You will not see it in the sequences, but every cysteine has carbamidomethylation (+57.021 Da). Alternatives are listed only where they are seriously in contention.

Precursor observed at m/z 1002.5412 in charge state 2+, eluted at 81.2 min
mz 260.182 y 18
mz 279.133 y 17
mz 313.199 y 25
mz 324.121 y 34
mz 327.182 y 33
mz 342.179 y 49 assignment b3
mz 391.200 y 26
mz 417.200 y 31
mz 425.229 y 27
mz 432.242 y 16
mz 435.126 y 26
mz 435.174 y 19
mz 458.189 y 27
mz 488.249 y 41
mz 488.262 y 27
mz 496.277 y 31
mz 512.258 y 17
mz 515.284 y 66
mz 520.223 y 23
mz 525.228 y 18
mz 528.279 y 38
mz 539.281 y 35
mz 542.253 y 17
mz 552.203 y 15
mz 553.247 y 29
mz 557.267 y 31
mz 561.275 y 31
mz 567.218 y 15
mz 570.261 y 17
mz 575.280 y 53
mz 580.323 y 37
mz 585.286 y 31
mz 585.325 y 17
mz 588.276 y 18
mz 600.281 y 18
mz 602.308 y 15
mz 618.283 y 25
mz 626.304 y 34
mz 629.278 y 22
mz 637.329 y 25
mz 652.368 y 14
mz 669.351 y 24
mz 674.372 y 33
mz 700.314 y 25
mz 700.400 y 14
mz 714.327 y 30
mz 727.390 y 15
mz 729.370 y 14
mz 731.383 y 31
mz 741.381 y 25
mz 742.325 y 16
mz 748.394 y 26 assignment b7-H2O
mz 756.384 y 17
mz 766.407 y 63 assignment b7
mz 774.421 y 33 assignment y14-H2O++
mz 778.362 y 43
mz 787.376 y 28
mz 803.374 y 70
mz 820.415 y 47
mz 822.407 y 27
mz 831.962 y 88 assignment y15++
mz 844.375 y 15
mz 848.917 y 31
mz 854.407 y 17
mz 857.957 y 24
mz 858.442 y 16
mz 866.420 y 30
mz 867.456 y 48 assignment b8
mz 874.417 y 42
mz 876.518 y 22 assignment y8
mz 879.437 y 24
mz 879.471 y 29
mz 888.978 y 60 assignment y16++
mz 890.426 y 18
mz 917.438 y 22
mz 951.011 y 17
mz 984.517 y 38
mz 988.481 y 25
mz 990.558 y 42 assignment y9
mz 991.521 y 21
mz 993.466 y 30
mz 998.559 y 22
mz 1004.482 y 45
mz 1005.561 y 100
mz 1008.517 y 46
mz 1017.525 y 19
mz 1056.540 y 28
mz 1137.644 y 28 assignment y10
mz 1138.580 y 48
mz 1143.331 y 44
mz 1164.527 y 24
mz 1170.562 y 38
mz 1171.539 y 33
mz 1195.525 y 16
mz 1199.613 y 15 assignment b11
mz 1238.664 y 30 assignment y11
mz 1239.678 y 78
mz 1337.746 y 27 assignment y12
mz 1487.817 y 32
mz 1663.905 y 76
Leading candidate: NINPDLVTFNALIDAFVK [fairly confident]
PTMs: none
Elemental formula: C93H146N22O27
Calculated monoisotopic mass: 2003.0728 Da
Precursor error: -2.5 ppm
Protein: Uncharacterized protein (C24_LOCUS5212, A0A5S9WRT5)
Protein positions: 429-446
Organism: Arabidopsis thaliana
Neutral mass: 2003.068 Da

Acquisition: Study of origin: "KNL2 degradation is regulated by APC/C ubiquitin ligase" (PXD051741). The sample is from Arabidopsis thaliana. Sample conditions: extract: IgG bead affinity purification, in-gel tryptic digest. The proteins were cleaved with trypsin. The mass spectrometer was maXis.